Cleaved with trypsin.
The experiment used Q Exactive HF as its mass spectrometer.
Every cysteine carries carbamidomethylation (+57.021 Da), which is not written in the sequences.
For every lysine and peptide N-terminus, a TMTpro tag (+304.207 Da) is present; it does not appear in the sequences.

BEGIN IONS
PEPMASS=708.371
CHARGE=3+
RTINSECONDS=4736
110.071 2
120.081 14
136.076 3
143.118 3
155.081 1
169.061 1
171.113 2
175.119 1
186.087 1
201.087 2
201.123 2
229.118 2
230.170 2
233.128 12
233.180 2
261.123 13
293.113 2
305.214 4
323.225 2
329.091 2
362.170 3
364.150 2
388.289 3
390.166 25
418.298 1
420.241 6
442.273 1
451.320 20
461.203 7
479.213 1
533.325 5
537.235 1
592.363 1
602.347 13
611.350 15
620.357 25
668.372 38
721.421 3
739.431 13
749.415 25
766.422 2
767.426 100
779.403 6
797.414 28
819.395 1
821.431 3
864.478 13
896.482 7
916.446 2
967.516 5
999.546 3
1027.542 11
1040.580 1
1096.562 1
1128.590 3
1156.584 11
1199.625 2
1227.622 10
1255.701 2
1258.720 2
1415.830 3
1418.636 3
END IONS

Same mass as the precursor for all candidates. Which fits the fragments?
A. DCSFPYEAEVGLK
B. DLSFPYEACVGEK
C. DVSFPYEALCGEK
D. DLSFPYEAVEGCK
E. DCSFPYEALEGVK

Best fit: D
Per candidate, the matched b and y ions number 2 for A, 12 for B, 3 for C, 15 for D and 2 for E.

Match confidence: 99%
Fragment assignments: 120.081 -> imm F; 136.076 -> imm Y; 143.118 -> internal AV-CO; 171.113 -> internal AV; 201.087 -> internal EA; 201.123 -> internal LS; 229.118 -> internal VE; 233.128 -> internal PY-CO; 261.123 -> internal PY; 293.113 -> internal YE; 305.214 -> cleaved tag; 364.150 -> internal YEA; 390.166 -> internal PYE; 420.241 -> b1; 451.320 -> y1; 461.203 -> internal PYEA; 533.325 -> b2; 537.235 -> internal FPYE; 592.363 -> a3; 602.347 -> b3-H2O; 611.350 -> y2; 620.357 -> b3; 668.372 -> y3; 739.431 -> a4; 749.415 -> b4-H2O; 767.426 -> b4; 779.403 -> y4-H2O; 797.414 -> y4; 864.478 -> b5; 896.482 -> y5; 967.516 -> y6; 999.546 -> a6; 1027.542 -> b6; 1096.562 -> y7; 1128.590 -> a7; 1156.584 -> b7; 1199.625 -> a8; 1227.622 -> b8